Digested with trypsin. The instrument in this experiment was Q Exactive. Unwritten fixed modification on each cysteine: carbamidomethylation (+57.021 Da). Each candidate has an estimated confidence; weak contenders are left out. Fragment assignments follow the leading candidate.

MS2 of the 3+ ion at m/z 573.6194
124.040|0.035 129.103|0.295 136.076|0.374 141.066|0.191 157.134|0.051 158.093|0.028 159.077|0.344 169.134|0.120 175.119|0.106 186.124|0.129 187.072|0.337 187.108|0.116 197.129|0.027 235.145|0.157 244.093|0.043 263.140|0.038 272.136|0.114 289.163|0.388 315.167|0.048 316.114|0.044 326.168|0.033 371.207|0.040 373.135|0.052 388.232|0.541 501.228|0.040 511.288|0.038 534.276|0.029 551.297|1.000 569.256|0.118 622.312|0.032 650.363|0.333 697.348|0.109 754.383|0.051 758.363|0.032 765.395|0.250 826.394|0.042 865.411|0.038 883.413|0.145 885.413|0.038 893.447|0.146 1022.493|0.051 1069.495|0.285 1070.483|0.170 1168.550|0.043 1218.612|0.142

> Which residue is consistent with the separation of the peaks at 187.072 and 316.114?
The gap amounts to 129.042; the matching residue is glutamate (E) at residue mass 129.043.

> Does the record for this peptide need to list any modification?
No reportable modification.

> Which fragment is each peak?
175.12 = y1 | 289.16 = y3 | 388.23 = y4 | 551.30 = y5 | 650.36 = y6 | 765.40 = y7 | 893.45 = y9 | 1022.49 = y10 | 1218.61 = y12 | 187.07 = b2 | 316.11 = b3 | 373.14 = b4 | 501.23 = b5 | 697.35 = b7 | 826.39 = b8 | 883.41 = b9 | 1069.50 = b11 | 1168.55 = b12 | 158.09 = y1-NH3 | 272.14 = y3-NH3 | 371.21 = y4-NH3 | 534.28 = y5-NH3 | 865.41 = b9-H2O | 159.08 = a2 | 169.13 = internal PV-CO | 186.12 = internal GK | 197.13 = internal PV | 235.15 = internal VY-CO | 244.09 = internal GAD | 263.14 = internal VY | 315.17 = internal EGK | 569.26 = internal PVEGAD | 136.08 = imm. Y

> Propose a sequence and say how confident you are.
GEEGKPVEGADVYVGGR
Confidence: 99%

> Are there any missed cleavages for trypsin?
No missed cleavages.